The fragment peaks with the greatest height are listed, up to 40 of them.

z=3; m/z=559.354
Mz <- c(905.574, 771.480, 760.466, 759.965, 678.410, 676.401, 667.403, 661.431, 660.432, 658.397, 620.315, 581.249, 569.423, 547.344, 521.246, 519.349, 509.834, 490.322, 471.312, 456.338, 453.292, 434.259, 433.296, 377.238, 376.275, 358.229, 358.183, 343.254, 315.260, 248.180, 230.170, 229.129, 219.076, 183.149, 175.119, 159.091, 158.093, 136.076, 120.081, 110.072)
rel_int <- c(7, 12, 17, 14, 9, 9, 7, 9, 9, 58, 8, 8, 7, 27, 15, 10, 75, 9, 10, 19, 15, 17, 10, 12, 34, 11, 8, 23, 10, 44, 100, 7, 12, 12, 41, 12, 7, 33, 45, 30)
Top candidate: [TMT6plex]-LISDLPIYK[TMT6plex]R 0.70 / [TMT6plex]-LISDLPLYK[TMT6plex]R 0.30
I/L variants: identical fragment masses.
What each peak is, assuming the first: 175.119 y1, 905.574 y5, 453.292 y5++, 509.834 y6++, 667.403 y9++, 343.254 b1, 456.338 b2, 658.397 b4, 771.480 b5, 158.093 y1-NH3, 678.410 y3-NH3, 315.260 a1, 136.076 immonium Y, 230.170 cleaved tag

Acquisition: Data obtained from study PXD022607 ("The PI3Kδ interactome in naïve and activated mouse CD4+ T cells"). The analysed material came from Mus musculus. The sample: material: CD4+ T cell blasts; extract: streptavidin affinity purification; mixed: p110δ-AviTag vs control pull-down, unstimulated vs TCR-stimulated. Proteolysis: trypsin. These are HCD spectra acquired on Q Exactive Plus.